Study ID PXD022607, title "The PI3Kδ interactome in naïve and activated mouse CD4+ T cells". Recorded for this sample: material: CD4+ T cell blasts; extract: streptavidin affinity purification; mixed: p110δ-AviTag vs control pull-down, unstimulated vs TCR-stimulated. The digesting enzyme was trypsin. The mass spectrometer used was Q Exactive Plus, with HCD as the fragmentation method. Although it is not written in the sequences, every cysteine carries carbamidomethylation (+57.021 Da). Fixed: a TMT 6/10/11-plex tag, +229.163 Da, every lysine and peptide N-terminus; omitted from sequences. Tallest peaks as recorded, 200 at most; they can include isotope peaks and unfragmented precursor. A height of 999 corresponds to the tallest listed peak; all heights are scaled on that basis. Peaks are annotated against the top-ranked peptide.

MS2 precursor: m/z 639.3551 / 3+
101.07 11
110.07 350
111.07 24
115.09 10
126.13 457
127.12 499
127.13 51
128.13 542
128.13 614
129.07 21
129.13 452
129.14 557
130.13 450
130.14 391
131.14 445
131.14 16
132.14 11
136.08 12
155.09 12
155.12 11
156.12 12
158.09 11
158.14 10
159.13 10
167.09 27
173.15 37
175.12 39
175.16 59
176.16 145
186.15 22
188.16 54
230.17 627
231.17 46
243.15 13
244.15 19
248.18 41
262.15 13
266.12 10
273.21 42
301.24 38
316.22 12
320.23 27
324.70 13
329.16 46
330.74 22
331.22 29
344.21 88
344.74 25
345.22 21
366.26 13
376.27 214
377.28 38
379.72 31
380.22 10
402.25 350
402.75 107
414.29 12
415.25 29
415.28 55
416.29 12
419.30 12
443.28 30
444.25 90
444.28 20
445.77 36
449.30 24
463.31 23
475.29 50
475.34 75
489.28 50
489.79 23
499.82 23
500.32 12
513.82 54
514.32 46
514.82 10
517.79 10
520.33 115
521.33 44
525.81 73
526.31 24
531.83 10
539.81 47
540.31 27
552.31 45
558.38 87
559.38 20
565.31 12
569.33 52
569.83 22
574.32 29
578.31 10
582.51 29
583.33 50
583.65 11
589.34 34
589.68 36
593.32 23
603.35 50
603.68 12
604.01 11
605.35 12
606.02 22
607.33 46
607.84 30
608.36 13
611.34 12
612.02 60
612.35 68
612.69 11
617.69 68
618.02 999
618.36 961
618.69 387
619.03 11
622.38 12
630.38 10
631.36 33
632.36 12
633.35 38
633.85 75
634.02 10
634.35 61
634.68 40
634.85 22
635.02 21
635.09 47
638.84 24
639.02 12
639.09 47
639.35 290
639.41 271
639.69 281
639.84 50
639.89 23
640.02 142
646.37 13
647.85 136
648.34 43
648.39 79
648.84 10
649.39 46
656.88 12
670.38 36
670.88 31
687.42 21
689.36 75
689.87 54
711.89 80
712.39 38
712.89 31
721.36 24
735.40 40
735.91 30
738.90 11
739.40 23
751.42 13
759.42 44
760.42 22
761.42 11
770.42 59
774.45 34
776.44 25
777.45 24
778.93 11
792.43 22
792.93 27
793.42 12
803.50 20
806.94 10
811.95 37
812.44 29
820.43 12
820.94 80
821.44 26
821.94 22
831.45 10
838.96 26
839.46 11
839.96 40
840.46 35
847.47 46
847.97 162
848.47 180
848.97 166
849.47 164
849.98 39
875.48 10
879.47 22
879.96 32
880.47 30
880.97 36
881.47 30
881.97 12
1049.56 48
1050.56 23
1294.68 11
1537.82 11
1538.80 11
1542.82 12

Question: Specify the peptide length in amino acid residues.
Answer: 11 residues.

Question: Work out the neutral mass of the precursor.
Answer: Using (m/z − 1.00728) × 3, the mass is 1915.043 Da.

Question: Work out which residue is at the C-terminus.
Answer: The residue is lysine (K).

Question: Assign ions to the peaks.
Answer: 126.13 = reporter ion | 127.12 = reporter ion | 127.13 = reporter ion | 128.13 = reporter ion | 128.13 = reporter ion | 129.13 = reporter ion | 129.14 = reporter ion | 130.13 = reporter ion | 130.14 = reporter ion | 131.14 = reporter ion | 131.14 = reporter ion | 132.14 = reporter ion isotope | 230.17 = intact tag | 231.17 = intact tag isotope | 331.22 = b1 | 344.74 = b2^2 | 376.27 = y1 | 377.28 = y1 isotope | 402.25 = b3^2 | 402.75 = b3^2 isotope | 445.77 = b4^2 | 475.34 = y2 | 489.28 = b5^2 | 489.79 = b5^2 isotope | 539.81 = b6^2 | 540.31 = b6^2 isotope | 558.38 = y3-64 | 559.38 = y3-64 isotope | 574.32 = b7-18^2 | 583.33 = b7^2 | 605.35 = y3-17 | 618.02 = prec-64^3 | 618.36 = prec-64^3 isotope | 618.69 = prec-64^3 2nd isotope | 619.03 = prec-64^3 3rd isotope | 622.38 = y3 | 633.35 = prec-18^3 | 639.35 = prec^3 | 639.69 = prec^3 isotope | 640.02 = prec^3 2nd isotope | 647.85 = b8^2 | 648.34 = b8^2 isotope | 648.84 = b8^2 2nd isotope | 687.42 = y4-64 | 721.36 = b9^2 | 751.42 = y4 | 774.45 = y5-64 | 803.50 = b3 | 820.43 = y5-18 | 1049.56 = y8-64 | 1050.56 = y8-64 isotope | 1294.68 = b8

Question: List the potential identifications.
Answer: TKDSSTSEM(+15.99)VK, secure, 99%